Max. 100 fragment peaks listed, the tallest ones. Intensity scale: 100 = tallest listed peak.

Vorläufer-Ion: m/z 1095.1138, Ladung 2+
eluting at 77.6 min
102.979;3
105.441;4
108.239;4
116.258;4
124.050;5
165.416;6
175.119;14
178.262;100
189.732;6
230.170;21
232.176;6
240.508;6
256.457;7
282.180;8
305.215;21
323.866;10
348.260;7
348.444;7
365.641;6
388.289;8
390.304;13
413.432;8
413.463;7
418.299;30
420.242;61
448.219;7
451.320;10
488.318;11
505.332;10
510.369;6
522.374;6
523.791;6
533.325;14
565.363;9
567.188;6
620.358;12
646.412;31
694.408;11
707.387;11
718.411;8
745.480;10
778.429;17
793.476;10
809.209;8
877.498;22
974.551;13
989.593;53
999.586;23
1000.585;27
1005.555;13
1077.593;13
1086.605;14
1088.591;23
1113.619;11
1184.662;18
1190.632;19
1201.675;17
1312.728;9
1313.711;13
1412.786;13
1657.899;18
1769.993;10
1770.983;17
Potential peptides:
  (+304.21)-DISSAVQANPALTELSLR 99%
Modifications: a TMTpro tag on the N-terminus | Mass error: +4.9 ppm | Intensity explained: 40% | Bonds covered: 12 of 17 | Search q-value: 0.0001 | Taxon: Mus musculus | Order not fixed by the main ion series: P10-L12, T13-E14, L15-L17
Matched peaks: y1 175.119, internal-PAL 282.180, intact tag 305.215, b1 420.242, y4 488.318, a2 505.332, b2 533.325, b3 620.358, b4 707.387, y6 718.411, b5 778.429, b6 877.498, y9 999.586, y9 iso1 1000.585, b7 1005.555, precursor-NH3²⁺ 1086.605, y10 1113.619, y11 1184.662, b9 1190.632, y12 1312.728, y17 1769.993, y17 iso1 1770.983

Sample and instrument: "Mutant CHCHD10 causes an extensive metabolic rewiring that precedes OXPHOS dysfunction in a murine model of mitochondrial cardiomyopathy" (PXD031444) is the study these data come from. The sample was sourced from Mus musculus. Conditions of this sample: material: heart. Cleaved with trypsin. Spectra from Orbitrap Fusion Lumos, fragmentation method HCD.